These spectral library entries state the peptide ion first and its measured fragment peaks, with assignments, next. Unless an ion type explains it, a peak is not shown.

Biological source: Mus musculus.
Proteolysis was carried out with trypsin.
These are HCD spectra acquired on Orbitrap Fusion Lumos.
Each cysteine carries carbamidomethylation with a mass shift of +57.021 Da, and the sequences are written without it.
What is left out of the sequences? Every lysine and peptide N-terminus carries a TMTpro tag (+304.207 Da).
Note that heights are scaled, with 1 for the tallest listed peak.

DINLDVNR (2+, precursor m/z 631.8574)
[112.087, 0.04] (imm(R-NH3))
[158.093, 0.06] (y1-NH3)
[175.119, 0.43] (y1)
[228.135, 0.05] (IN internal)
[272.136, 0.16] (y2-NH3)
[289.162, 0.07] (y2)
[305.215, 0.06] (whole tag)
[343.162, 0.05] (NLD internal)
[371.205, 0.08] (y3-NH3)
[388.231, 1.00] (y3)
[420.242, 0.27] (b1)
[456.243, 0.03] (INLD internal)
[486.232, 0.05] (y4-NH3)
[503.259, 0.06] (y4)
[533.327, 0.12] (b2)
[616.343, 0.05] (y5)
[622.850, 0.05] (prec-H2O²⁺)
[623.343, 0.07] (prec-NH3²⁺)
[647.370, 0.30] (b3)
[713.360, 0.07] (y6-NH3)
[730.387, 0.09] (y6)
[732.457, 0.03] (a4)
[760.453, 0.08] (b4)
[826.446, 0.04] (y7-NH3)
[843.471, 0.87] (y7)
[858.450, 0.03] (b5-NH3)
[875.482, 0.62] (b5)
[974.550, 0.08] (b6)
Conf.: very high